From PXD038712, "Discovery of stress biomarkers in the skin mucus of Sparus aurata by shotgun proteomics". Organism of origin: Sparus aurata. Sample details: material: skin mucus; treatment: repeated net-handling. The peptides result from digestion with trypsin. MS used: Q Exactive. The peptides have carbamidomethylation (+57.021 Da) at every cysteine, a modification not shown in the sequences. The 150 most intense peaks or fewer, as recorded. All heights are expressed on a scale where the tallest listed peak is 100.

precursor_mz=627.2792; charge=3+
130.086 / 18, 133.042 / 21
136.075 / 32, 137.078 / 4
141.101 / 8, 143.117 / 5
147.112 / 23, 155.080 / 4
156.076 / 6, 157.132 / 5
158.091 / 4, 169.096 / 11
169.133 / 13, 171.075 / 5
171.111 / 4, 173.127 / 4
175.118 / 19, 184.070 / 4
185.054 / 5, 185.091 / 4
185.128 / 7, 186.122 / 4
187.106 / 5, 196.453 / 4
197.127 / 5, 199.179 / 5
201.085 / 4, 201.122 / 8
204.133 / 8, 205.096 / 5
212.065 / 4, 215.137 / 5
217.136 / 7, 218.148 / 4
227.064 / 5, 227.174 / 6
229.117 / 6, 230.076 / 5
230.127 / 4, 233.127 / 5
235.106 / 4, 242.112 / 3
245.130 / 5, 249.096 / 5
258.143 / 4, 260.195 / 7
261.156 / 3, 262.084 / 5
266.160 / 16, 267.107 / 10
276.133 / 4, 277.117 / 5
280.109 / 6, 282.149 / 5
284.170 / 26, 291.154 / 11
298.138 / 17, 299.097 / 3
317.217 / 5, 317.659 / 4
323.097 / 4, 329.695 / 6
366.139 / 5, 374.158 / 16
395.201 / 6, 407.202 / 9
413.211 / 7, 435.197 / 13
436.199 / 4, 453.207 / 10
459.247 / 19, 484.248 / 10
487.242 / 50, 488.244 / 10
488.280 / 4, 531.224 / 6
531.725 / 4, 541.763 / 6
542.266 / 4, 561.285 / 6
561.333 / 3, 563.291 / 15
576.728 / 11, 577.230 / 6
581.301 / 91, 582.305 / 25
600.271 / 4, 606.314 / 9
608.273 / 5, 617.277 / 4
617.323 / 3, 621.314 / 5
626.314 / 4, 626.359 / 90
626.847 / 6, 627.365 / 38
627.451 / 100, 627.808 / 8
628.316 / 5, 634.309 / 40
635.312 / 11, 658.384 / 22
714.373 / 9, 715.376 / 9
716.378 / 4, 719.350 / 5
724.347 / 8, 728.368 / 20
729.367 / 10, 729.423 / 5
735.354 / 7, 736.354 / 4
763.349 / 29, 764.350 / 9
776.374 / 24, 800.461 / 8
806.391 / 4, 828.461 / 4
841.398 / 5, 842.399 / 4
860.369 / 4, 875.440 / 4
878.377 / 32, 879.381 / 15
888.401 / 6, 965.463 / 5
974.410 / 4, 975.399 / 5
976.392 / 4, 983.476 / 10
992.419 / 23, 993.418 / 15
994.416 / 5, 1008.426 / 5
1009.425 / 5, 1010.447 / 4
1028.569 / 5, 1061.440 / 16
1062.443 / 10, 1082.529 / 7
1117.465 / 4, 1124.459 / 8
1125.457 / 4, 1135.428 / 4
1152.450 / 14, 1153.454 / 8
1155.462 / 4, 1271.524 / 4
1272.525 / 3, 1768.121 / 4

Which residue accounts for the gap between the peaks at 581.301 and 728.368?
The residue matching the gap of 147.067 is phenylalanine (F), residue mass 147.068.

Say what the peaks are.
  130.086 y(1)-NH3
  133.042 immonium C(cam)
  141.101 int PA-CO
  147.112 y(1)
  169.096 int PA
  201.085 int AE
  230.076 int DN
  249.096 int EH-H2O
  261.156 int LF
  266.160 y(2)-H2O
  267.107 int EH
  277.117 int FE
  282.149 y(5)-H2O^2
  284.170 y(2)
  291.154 y(5)^2
  298.138 int PAE
  317.659 b(5)^2
  374.158 b(3)
  395.201 y(3)-H2O
  413.211 y(3)
  435.197 int PAEH
  436.199 int PAEH M+1
  459.247 a(4)
  484.248 y(4)
  487.242 b(4)
  488.244 b(4) M+1
  563.291 y(5)-H2O
  576.728 b(9)^2
  577.230 b(9)^2 M+1
  581.301 y(5)
  582.305 y(5) M+1
  606.314 a(5)
  617.277 b(5)-NH3
  634.309 b(5)
  635.312 b(5) M+1
  728.368 y(6)
  729.367 y(6) M+1
  735.354 a(6)
  736.354 a(6) M+1
  763.349 b(6)
  764.350 b(6) M+1
  860.369 b(7)-H2O
  878.377 b(7)
  879.381 b(7) M+1
  888.401 y(7)
  974.410 b(8)-H2O
  975.399 b(8)-NH3
  992.419 b(8)
  993.418 b(8) M+1
  994.416 b(8) M+2
  1117.465 y(9)
  1124.459 a(9)
  1125.457 a(9) M+1
  1135.428 b(9)-NH3
  1152.450 b(9)
  1153.454 b(9) M+1

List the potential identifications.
{"RGCLFEDNCFPAEHK": "99%"}
Likely interfering peptide: FGALTSAGSAGSVGSADVEAK [z=3] - b(2) 205.096, y(2) 218.148, b(3) 276.133, y(5) 561.285, y(7) 719.350, y(8) 776.374, y(9) 875.440